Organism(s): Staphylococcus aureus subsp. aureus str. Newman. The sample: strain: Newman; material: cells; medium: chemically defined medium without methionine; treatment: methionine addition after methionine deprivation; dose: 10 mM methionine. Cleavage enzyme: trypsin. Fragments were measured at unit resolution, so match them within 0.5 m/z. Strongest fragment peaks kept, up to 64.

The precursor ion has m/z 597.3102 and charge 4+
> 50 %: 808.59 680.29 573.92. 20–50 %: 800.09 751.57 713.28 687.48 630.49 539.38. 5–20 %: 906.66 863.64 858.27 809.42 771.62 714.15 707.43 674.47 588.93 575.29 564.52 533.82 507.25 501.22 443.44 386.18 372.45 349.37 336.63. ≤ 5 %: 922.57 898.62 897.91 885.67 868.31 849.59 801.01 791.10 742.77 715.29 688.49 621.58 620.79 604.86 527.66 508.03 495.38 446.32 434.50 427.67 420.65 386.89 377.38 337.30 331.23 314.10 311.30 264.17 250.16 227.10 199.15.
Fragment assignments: 573.92 y8++ | 630.49 y9++ +I | 687.48 y10++ +N | 751.57 y11++ +Q | 808.59 y12++ +N | 539.38 y12+++ | 858.27 y13++ +V | 906.66 y14++ +P | 680.29 y16+++ +PE | 713.28 y17+++ +V | 250.16 b2+ +LK(+8) | 349.37 b3+ +V | 446.32 b4+ +P | 575.29 b5+ +E | 771.62 b7+ +PV | 386.18 b7++ | 885.67 b8+ +N | 564.52 b10++ +QN
Best candidate: LK(+8)VPEPVNQNIYEMNR(+10)EER(+10)
Assignment confidence: high, 99%
Chemical formula: C83[13C]18H164N20[15N]10O33S; Mass error: +0.5 ppm; Explained intensity: 68%; Measured neutral mass: 2385.212 Da; Order not shown by the fragments: L1-K2, Y12-R19